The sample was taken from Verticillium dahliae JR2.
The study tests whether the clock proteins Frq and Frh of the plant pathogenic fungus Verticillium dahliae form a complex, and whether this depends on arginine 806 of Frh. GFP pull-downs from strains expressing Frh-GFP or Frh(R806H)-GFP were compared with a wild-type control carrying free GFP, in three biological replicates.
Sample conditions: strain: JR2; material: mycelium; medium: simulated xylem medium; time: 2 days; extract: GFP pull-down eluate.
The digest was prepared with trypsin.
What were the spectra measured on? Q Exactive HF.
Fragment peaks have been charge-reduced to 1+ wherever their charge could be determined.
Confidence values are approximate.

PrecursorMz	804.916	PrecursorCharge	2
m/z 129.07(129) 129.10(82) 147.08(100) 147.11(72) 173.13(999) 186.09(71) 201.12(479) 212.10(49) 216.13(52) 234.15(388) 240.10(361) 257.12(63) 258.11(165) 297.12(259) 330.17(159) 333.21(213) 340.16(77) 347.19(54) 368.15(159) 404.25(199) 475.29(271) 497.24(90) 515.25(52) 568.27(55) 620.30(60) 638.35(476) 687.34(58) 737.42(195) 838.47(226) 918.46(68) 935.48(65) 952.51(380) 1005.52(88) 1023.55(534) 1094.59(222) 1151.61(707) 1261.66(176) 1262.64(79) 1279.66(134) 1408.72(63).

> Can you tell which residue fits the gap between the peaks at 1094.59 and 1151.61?
Between the peaks lies a gap of 57.02, matching glycine (G), for which the residue mass is 57.02.

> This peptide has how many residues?
Number of residues: 16.

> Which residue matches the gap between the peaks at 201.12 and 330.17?
The two peaks differ by 129.05; this matches glutamate (E), residue mass 129.04.

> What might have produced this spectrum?
SIEQGAANTVYAAVSK (99%)

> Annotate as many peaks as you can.
147.11 y(1); 234.15 y(2); 333.21 y(3); 404.25 y(4); 475.29 y(5); 638.35 y(6); 737.42 y(7); 838.47 y(8); 952.51 y(9); 1023.55 y(10); 1094.59 y(11); 1151.61 y(12); 1279.66 y(13); 201.12 b(2); 330.17 b(3); 515.25 b(5); 129.10 y(1)-H2O; 216.13 y(2)-H2O; 935.48 y(9)-NH3; 1261.66 y(13)-H2O; 1262.64 y(13)-NH3; 497.24 b(5)-H2O; 568.27 b(6)-H2O; 173.13 a(2); 129.07 internal-GA; 186.09 internal-QG; 240.10 internal-EQ-H2O; 257.12 internal-QGA; 258.11 internal-EQ

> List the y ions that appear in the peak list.
y1, y2, y3, y4, y5, y6, y7, y8, y9, y10, y11, y12 and y13.

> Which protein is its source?
WW domain-containing oxidoreductase (BJF96_g8379, A0AA44WFS7), residues 259 to 274 (not unique: other genes encoding it, 1).

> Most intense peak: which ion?
The peak at m/z 173.13 comes from a(2), that is, the first 2 residues (SI), charge 1+, minus CO.